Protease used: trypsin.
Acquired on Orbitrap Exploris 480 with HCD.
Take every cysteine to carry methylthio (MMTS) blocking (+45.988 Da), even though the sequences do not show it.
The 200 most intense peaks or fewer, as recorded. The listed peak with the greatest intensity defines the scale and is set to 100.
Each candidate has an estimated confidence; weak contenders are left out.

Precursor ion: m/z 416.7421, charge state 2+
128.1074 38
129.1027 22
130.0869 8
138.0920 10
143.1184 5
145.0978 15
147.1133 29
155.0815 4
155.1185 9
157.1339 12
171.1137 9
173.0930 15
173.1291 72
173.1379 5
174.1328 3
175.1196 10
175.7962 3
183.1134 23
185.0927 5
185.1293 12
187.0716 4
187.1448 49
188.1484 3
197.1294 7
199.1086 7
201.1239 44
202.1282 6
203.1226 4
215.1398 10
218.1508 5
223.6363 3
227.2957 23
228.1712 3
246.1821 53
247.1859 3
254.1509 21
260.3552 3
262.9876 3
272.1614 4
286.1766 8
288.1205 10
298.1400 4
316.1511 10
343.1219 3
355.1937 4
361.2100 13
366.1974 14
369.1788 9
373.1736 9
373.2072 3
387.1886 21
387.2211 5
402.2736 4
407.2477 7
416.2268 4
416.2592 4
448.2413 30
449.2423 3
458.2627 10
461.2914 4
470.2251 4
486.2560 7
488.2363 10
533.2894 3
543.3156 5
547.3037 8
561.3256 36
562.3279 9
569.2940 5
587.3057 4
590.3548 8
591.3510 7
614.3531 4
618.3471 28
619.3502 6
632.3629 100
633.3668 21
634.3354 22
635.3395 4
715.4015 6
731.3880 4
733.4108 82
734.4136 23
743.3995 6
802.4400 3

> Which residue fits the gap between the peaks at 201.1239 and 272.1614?
A residue mass of 71.0371, that of alanine (A), matches the observed gap of 71.0375.

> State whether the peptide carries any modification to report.
Nope.

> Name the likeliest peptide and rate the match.
VTALSDVK (0.99)

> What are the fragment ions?
y6 at 632.36, y7 at 733.41, a2 at 173.13, y2 at 246.18, b2 at 201.12, y5 at 561.33, y4 at 448.24, y1 at 147.11, y7 13C at 734.41, b2-H2O at 183.11, y1-H2O at 129.10, b3-H2O at 254.15, y6 13C at 633.37, internal ALSD at 387.19, internal TA at 173.09, internal TA-CO at 145.10, y3 at 361.21, internal AL-CO at 157.13, internal AL at 185.13, internal LSD at 316.15, y5 13C at 562.33, internal TAL at 286.18, y1-NH3 at 130.09, y7-H2O at 715.40, b2 13C at 202.13, y5-H2O at 543.32, b6-H2O at 569.29, b3 at 272.16, b6 at 587.31, y6-H2O at 614.35, internal TA-H2O at 155.08, internal LSD-H2O at 298.14, y4 13C at 449.24, a2 13C at 174.13, internal TALS at 373.21, y2 13C at 247.19, y2-H2O at 228.17

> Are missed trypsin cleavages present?
Missed cleavages: none.